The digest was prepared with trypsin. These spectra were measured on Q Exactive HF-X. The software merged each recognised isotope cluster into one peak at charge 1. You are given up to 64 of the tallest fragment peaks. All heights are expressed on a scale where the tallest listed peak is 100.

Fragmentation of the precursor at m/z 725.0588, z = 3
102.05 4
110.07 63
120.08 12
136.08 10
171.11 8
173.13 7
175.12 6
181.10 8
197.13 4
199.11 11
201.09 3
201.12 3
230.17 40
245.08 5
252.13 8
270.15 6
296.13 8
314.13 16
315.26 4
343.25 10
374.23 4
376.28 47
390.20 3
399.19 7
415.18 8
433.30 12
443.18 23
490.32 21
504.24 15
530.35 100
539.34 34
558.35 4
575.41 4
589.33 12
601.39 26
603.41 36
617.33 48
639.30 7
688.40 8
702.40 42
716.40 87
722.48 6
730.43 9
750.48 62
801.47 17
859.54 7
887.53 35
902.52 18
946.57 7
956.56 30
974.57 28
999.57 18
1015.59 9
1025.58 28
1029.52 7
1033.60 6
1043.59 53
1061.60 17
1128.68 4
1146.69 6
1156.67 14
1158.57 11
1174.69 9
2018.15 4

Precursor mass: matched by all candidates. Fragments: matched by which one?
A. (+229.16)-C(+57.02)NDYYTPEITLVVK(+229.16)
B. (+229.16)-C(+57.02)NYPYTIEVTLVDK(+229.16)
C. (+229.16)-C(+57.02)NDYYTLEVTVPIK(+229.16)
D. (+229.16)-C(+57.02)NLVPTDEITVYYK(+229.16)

D fits best. Match counts for b and y ions: 3 for A, 3 for B, 3 for C and 11 for D.

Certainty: firm, 99%
Fragment annotation:
- y1 +K(+229.16), 376.28
- y2 +Y, 539.34
- y3 +Y, 702.40
- y4 +V, 801.47
- y5 +T, 902.52
- b1 +(+229.16)-C(+57.02), 390.20
- b2 +N, 504.24
- b3 +L, 617.33
- b4 +V, 716.40
- b7 +PTD, 1029.52
- b8 +E, 1158.57
- a3, 589.33
- a4, 688.40
- int PTD-H2O, 296.13
- int PTD, 314.13
- int PTDE, 443.18
- E immonium, 102.05
- Y immonium, 136.08
- whole tag, 230.17